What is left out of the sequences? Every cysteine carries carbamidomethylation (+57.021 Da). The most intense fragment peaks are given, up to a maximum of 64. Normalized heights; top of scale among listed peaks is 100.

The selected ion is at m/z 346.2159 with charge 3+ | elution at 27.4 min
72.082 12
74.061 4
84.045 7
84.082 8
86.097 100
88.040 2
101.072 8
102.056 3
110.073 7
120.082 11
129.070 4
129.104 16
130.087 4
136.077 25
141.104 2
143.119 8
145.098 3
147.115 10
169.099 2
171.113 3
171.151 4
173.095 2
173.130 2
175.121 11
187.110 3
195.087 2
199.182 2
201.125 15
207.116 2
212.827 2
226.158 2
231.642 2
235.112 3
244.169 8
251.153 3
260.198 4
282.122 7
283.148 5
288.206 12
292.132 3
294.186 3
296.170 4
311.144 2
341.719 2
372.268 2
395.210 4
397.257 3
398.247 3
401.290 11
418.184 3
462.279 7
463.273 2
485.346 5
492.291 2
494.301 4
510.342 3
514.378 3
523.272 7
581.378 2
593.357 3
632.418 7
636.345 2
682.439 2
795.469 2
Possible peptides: {"IGAYFLKPK": 0.99}
Modified residues: none
Molecular formula: C52H81N11O11
Peptide ends: one end was not made by the enzyme
Explained peaks: 74.061 is y1²⁺ | 84.082 is immonium K-NH3 | 86.097 is immonium L/I | 120.082 is immonium F | 129.104 is y1-H2O | 130.087 is y1-NH3 | 136.077 is immonium Y | 143.119 is a2 | 147.115 is y1 | 171.113 is b2 | 207.116 is int(AY-CO) | 226.158 is y2-H2O | 235.112 is int(AY) | 244.169 is y2 | 283.148 is int(YF-CO) | 292.132 is int(GAY) | 311.144 is int(YF) | 372.268 is y3 | 398.247 is y6²⁺ | 462.279 is y8²⁺ | 485.346 is y4 | 632.418 is y5 | 795.469 is y6

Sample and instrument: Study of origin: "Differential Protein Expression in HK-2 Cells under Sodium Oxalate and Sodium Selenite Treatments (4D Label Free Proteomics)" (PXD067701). The sample comes from Homo sapiens. Recorded for this sample: strain: HK-2; material: cells; treatment: sodium oxalate. Proteins were proteolysed with trypsin. For these measurements the instrument was Q Exactive and fragmentation was done by HCD.